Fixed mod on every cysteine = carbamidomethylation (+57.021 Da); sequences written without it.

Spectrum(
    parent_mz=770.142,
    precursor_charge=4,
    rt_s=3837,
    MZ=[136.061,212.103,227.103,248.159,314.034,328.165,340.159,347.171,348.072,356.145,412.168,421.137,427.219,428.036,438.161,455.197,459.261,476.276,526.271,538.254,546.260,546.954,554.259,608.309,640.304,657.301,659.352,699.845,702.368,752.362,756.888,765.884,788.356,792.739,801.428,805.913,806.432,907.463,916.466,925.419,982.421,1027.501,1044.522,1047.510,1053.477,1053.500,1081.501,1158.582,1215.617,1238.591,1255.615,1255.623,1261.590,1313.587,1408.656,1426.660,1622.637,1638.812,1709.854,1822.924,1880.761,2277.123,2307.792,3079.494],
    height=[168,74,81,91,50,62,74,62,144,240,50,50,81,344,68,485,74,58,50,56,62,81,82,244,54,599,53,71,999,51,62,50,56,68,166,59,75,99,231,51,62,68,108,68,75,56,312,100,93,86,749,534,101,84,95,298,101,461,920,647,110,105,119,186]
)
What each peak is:
248.159,y2
476.276,y4
702.368,y6
801.428,y7
916.466,y8
1044.522,y9
1158.582,y10
1255.615,y11
328.165,b3
788.356,b7
925.419,b8
982.421,b9
1081.501,b10
640.304,b12(2+)
1426.660,b13
1638.812,b15
546.954,b15(3+)
1709.854,b16
1822.924,b17
608.309,b17(3+)
2277.123,b21
792.739,b22(3+)
1027.501,y9-NH3
1238.591,y11-NH3
1261.590,b12-H2O
1408.656,b13-H2O
1053.500,a10
765.884,parent-NH3(4+)
212.103,internal PN
227.103,internal PE
356.145,internal PEE
459.261,internal PTFL
554.259,internal PNQDV
Possible identities: {"AQQGEHHHGVPTFLVALPNQDVPEEVTK": "almost certain, 99%"}
Molecular formula: C136H209N39O43; Theoretical neutral mass: 3076.5366 Da; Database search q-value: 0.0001; Residues the ladder does not order: A1-Q3, G4-H7, P11-T12, L14-V15, P23-E24, E25-V26, T27-K28

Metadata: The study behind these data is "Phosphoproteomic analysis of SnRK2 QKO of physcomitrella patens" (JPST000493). The study looks for phosphoproteins that act downstream of SnRK2 protein kinases in abscisic acid (ABA) signalling in the moss Physcomitrella patens. Phosphoproteomes of a SnRK2 quadruple knockout mutant were measured by label-free LC-MS/MS, presumably alongside wild type. The proteins had been digested by trypsin. The instrument used was TripleTOF 5600.